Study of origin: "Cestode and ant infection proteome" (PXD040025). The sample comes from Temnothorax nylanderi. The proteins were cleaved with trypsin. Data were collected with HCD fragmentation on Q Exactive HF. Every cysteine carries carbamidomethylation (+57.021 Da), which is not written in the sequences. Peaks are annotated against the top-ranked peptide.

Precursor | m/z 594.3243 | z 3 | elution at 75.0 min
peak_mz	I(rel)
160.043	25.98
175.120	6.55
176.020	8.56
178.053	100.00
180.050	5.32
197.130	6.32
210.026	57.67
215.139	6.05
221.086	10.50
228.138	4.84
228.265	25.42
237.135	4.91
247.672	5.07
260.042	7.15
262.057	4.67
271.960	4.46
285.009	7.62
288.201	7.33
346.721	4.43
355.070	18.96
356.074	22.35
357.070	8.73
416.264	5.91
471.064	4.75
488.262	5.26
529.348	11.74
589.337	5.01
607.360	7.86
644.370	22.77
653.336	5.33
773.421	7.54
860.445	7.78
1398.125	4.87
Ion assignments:
mz,ion
175.120,y1
288.201,y2
416.264,y3
529.348,y4
644.370,y5
773.421,y6
860.445,y7
607.360,b6
589.337,b6-H2O
Shortlist:
1. VAVHSLLSNSEDLQIR (very strong)
Modified residues: none
Molecular formula: C76H129N23O26
Monoisotopic mass: 1779.9479 Da
Mass error: +1.8 ppm
Matched intensity: 19%
Cleavages seen: 8 of 15
Precursor neutral mass: 1779.951 Da
Order not fixed by the main ion series: V1-L6, L7-N9